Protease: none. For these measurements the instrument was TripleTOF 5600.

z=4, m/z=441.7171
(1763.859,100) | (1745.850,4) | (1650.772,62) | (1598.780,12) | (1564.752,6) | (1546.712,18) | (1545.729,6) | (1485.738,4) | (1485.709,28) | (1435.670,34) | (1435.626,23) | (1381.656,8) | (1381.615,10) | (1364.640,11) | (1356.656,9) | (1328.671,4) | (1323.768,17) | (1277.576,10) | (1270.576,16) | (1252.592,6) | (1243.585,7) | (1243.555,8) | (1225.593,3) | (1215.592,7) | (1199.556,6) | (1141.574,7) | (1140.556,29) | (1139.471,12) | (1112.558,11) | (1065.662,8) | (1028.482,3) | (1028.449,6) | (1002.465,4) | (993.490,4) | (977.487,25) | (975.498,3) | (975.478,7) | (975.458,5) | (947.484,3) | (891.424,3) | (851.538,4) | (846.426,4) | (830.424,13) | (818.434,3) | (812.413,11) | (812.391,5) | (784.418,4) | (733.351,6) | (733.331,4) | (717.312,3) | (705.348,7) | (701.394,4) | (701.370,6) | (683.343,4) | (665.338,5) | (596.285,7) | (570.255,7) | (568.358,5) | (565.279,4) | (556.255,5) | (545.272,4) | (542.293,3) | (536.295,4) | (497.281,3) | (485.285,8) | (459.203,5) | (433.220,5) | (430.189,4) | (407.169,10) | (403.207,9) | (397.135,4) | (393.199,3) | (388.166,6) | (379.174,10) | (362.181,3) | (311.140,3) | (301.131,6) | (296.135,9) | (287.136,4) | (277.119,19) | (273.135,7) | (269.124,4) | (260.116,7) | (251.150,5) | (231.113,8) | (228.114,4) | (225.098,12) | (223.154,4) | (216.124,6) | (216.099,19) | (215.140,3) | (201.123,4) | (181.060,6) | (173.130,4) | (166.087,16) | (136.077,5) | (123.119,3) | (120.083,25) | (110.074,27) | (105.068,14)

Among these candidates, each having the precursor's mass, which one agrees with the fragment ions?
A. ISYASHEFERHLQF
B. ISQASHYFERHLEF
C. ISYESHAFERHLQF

Result: B, ISQASHYFERHLEF. The b and y ions that match come to 5 for A, 14 for B and 5 for C.

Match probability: 99%
Fragment ions: immonium H (110.07), immonium F (120.08), immonium Y (136.08), y1 (166.09), a2 (173.13), b2 (201.12), internal-SQA-H2O (269.12), y4^2 (273.14), y2-H2O (277.12), internal-SQA (287.14), internal-ASH (296.14), internal-SHY (388.17), internal-FER (433.22), b8-NH3^2 (459.20), internal-ERHL (536.30), y4 (545.27), internal-YFER (596.29), y5-H2O (683.34), y5 (701.37), y6-H2O (812.41), y6 (830.42), y7 (977.49), y8 (1140.56), y8 M+1 (1141.57), y9 (1277.58), b11 (1356.66), y10 (1364.64), y11 (1435.67), y12-H2O (1545.73), y12-NH3 (1546.71), b13 (1598.78), y13 (1650.77), p (1763.86)